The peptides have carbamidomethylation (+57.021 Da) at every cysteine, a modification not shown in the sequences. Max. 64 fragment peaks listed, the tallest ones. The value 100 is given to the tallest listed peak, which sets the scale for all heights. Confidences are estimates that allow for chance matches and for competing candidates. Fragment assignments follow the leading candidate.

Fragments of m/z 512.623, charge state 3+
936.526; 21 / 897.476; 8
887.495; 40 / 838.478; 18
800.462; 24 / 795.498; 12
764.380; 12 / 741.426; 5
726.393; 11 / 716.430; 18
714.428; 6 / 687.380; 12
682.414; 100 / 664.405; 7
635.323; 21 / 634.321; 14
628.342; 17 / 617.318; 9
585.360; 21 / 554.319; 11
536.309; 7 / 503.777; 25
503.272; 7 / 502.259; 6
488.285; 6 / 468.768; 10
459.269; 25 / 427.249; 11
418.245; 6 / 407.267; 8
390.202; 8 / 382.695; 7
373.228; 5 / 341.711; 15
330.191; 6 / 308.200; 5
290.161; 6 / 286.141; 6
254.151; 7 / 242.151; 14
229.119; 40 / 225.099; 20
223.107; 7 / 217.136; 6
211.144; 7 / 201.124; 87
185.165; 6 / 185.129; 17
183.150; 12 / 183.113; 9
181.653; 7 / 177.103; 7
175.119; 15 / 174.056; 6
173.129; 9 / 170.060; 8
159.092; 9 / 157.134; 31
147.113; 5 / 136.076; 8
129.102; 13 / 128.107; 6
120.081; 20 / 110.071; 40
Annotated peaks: y1 +K (147.113); y8 (726.393); y10 +PL (936.526); y10^2 (468.768); b2 +VT (201.124); y1-H2O (129.102); b2-H2O (183.113); b3-H2O (254.151); a2 (173.129); internal AAV (242.151); Imm-H (110.071)
Peptide: VTALTNPLSGHGAAVK
Estimated probability: 0.90
Molecular formula: C67H114N20O21 | Theoretical neutral mass: 1534.8467 Da | Intensity explained: 23% | Bond coverage: 4 of 15 | Protein: Diacylglycerol kinase (dagK, P9WP29)
Likely interfering peptide: HSLIDGINR [z=2] - y1 (175.119); b2 (225.099); y4 (459.269); y6 (687.380); y7 (800.462); y8 (887.495)

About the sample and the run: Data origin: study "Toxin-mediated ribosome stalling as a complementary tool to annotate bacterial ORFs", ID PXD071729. Species of origin: Mycobacterium tuberculosis H37Rv. The digest was prepared with trypsin. Instrument | Orbitrap Eclipse.